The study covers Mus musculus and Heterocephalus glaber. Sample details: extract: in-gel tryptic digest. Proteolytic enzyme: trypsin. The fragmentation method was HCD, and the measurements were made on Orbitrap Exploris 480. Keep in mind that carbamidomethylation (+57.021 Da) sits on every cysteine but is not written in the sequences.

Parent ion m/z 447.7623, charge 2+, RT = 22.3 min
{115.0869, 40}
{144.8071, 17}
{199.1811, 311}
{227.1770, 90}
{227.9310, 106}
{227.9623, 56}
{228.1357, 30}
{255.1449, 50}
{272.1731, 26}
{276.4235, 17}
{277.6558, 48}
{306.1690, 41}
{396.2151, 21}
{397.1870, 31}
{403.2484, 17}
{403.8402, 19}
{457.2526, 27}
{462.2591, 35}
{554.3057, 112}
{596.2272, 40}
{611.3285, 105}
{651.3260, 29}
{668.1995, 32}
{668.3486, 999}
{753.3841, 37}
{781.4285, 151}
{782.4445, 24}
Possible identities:
1. LLGGPGQPR [99%]
PTMs: none
Calculated mass: 893.5083 Da
Matched intensity: 80%
Neutral mass: 893.510 Da
Order not shown by the fragments: G6-Q7, P8-R9
Peak annotations:
{115.0869, 40} ?
{144.8071, 17} ?
{199.1811, 311} a2
{227.1770, 90} b2
{227.9310, 106} ?
{227.9623, 56} ?
{228.1357, 30} LGG internal
{255.1449, 50} y2-NH3
{272.1731, 26} y2
{276.4235, 17} ?
{277.6558, 48} y5^2
{306.1690, 41} y6^2
{396.2151, 21} ?
{397.1870, 31} ?
{403.2484, 17} ?
{403.8402, 19} ?
{457.2526, 27} y4
{462.2591, 35} ?
{554.3057, 112} y5
{596.2272, 40} ?
{611.3285, 105} y6
{651.3260, 29} y7-NH3
{668.1995, 32} ?
{668.3486, 999} y7
{753.3841, 37} ?
{781.4285, 151} y8
{782.4445, 24} ?